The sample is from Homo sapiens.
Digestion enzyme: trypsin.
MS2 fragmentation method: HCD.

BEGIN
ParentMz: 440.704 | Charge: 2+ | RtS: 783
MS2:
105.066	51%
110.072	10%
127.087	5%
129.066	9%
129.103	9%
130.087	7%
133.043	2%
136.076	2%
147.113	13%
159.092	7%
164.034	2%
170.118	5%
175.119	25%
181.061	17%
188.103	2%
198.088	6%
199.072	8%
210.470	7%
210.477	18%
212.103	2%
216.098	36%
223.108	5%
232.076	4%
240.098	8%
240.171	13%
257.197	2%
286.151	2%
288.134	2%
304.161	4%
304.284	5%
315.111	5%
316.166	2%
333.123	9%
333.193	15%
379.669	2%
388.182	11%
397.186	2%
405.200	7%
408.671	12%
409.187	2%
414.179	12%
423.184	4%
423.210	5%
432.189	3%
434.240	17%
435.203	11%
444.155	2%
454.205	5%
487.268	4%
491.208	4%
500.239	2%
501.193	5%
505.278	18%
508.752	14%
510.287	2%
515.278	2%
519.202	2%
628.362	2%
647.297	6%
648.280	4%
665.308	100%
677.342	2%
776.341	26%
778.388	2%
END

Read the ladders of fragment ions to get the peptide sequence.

The precursor at m/z 440.704 with charge 2+ has a neutral mass of 879.393 Da.

y series | from C-terminus | start H2O + H+ (19.018):
y1 147.113: +128.095 = K
y2 333.193: +186.080 = W
y3 434.240: +101.047 = T
y4 505.278: +71.038 = A
y5 665.308: +160.030 = C(+57.02)
Beyond the last y ion, up to the whole peptide (MH+): 215.09 = perhaps N + T, or Q + S (order unknown)

Result: {215.09}C[Carbamidomethyl]ATWK, incomplete where a mass is shown.

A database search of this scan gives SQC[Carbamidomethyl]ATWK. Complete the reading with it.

- SQ: calculated 215.091, observed 215.09
Whole peptide: calculated 879.391 Da, measured 879.393.

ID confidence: high
Ion assignments: y(1)-H2O = 129.103 | y(1)-NH3 = 130.087 | imm. C(cam) = 133.043 | y(1) = 147.113 | imm. W = 159.092 | a(2) = 188.103 | b(2)-H2O = 198.088 | b(2)-NH3 = 199.072 | b(2) = 216.098 | int. C[Carbamidomethyl]A = 232.076 | int. TW = 288.134 | int. C[Carbamidomethyl]AT-H2O = 315.111 | y(2)-NH3 = 316.166 | int. C[Carbamidomethyl]AT = 333.123 | y(2) = 333.193 | y(6)-H2O++ = 388.182 | y(6)++ = 397.186 | precursor-NH3++ = 432.189 | y(3) = 434.240 | y(4)-H2O = 487.268 | y(4) = 505.278 | int. C[Carbamidomethyl]ATW = 519.202 | y(5)-H2O = 647.297 | y(5)-NH3 = 648.280 | y(5) = 665.308 | y(6)-NH3 = 776.341